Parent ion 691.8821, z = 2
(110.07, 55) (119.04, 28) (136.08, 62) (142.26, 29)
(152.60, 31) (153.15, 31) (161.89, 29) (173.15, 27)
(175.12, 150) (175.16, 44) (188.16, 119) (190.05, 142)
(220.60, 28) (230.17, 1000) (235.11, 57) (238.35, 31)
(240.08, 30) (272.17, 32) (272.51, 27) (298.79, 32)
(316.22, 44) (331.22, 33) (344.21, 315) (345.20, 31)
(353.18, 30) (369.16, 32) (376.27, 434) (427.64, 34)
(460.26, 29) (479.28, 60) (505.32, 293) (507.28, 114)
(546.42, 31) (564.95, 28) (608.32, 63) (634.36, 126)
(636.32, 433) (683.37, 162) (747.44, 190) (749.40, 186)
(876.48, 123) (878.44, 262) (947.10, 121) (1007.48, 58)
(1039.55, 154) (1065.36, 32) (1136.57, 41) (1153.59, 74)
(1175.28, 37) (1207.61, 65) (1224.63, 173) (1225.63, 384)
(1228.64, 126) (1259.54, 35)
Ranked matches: {"(tmt)-NYELEEK(tmt)": "99%"}
Formula: C56[13C]8H101N11[15N]2O20
Calculated monoisotopic mass: 1381.7495 Da
Precursor error: +0.1 ppm
Matched intensity: 64%
Backbone bonds with an ion: 6 of 6
Organism: Chlamydomonas reinhardtii
Measured neutral mass: 1381.750 Da
Fragment assignments:
136.08  imm. Y
230.17  cleaved tag
316.22  a1
344.21  b1
376.27  y1
479.28  a2
505.32  y2
507.28  b2
608.32  a3
634.36  y3
636.32  b3
683.37  precursor-NH3(2+)
747.44  y4
749.40  b4
876.48  y5
878.44  b5
1007.48  b6
1039.55  y6

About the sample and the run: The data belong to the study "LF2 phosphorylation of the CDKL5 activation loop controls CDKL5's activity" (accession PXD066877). Sample origin: Chlamydomonas reinhardtii. The proteins were cleaved with trypsin. The experiment used HCD for fragmentation.